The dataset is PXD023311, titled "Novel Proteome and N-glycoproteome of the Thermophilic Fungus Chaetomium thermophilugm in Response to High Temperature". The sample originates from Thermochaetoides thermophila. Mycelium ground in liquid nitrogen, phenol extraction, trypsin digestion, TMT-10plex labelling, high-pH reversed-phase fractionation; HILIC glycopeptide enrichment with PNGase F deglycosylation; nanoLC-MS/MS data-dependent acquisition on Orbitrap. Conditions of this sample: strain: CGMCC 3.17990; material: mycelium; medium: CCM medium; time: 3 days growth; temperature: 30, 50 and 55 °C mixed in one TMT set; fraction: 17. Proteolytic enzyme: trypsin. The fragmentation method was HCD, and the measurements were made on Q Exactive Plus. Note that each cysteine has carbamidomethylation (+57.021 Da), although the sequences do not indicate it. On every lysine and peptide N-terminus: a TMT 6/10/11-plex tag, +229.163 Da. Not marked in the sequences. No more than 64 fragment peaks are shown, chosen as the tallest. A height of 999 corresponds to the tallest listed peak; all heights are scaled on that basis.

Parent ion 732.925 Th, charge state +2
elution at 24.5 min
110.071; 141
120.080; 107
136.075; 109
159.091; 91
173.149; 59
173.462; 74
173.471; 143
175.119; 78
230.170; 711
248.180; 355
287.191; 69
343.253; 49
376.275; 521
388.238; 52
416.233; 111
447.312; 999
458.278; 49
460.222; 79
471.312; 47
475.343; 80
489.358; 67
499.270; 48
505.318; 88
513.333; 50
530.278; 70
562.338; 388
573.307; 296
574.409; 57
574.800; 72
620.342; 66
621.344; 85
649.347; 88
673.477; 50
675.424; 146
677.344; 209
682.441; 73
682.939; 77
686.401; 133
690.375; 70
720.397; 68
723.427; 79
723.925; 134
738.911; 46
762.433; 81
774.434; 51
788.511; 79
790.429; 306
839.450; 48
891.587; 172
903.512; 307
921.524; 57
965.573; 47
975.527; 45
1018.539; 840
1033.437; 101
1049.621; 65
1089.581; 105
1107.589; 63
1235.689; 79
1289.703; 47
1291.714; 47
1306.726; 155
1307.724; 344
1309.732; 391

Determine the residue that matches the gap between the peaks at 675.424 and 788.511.
The observed gap, 113.087, agrees with the residue mass of leucine or isoleucine (L/I), 113.084.

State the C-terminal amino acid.
Lysine, symbol K.

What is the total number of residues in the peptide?
It has 10 residues.

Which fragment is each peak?
imm. F = 120.080; intact tag = 230.170; b1 = 287.191; y1 = 376.275; a2 = 388.238; b2 = 416.233; y2 = 447.312; b4 = 530.278; y3 = 562.338; a5 = 649.347; y4 = 675.424; b5 = 677.344; precursor-H2O^2 = 723.925; a6 = 762.433; y5 = 788.511; b6 = 790.429; b7 = 903.512; b8 = 1018.539; y8 = 1049.621; b9 = 1089.581

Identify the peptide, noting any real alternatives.
GEGGFLLN(+0.98)AK (99%)

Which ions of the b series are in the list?
b1, b2, b4, b5, b6, b7, b8 and b9.

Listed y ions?
y1, y2, y3, y4, y5 and y8.